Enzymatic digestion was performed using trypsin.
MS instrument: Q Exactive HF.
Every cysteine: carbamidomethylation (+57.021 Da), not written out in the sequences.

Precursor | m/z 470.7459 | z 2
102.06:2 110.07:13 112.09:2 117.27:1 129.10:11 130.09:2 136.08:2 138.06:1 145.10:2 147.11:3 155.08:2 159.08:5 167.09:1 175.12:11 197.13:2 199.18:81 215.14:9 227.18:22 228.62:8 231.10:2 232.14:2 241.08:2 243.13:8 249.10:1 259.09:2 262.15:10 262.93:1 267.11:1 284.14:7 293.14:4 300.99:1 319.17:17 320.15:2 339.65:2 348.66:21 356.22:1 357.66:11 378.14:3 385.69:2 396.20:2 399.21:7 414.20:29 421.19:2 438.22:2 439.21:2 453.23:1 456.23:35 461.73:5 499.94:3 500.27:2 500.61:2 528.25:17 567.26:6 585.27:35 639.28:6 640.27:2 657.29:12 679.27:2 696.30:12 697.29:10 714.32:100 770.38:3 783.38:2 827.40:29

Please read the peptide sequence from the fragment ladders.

The precursor at m/z 470.7459, charge 2+, has a neutral mass of 939.477 Da.

y series read C-terminus first; origin at water plus a proton (19.018):
y1 175.12: +156.10 = R
y2 262.15: +87.03 = S
y3 399.21: +137.06 = H
y? 585.27: +186.06 = maybe W, or A + D, or E + G; order not shown
y? 714.32: +129.05 = E
y? 827.40: +113.08 = L/I
Last y -> MH+ (whole peptide): 113.08 = L/I

b ladder, read from the N-terminal end, beginning with a proton (1.007):
b2 227.18: +226.17 = perhaps L/I + L/I
b3 356.22: +129.04 = E

Result: LLE<186.06>HSR, incomplete where a mass is shown. Any L could be I.

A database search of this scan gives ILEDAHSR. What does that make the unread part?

- DA: calculated 186.064, observed 186.06
Peptide mass: 939.477 Da (calculated).

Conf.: very strong, 99%
Interpreted peaks: {"y1": 175.12, "y2": 262.15, "y3": 399.21, "y5": 585.27, "y5^2": 293.14, "y6": 714.32, "y6^2": 357.66, "y7": 827.40, "y7^2": 414.20, "b2": 227.18, "b3": 356.22, "y5-H2O": 567.26, "y5-H2O^2": 284.14, "y6-H2O": 696.30, "y6-NH3": 697.29, "y6-H2O^2": 348.66, "b4-H2O": 453.23, "a2": 199.18, "int(LE-CO)": 215.14, "int(LE)": 243.13, "immonium E": 102.06, "immonium H": 110.07, "immonium R-NH3": 112.09}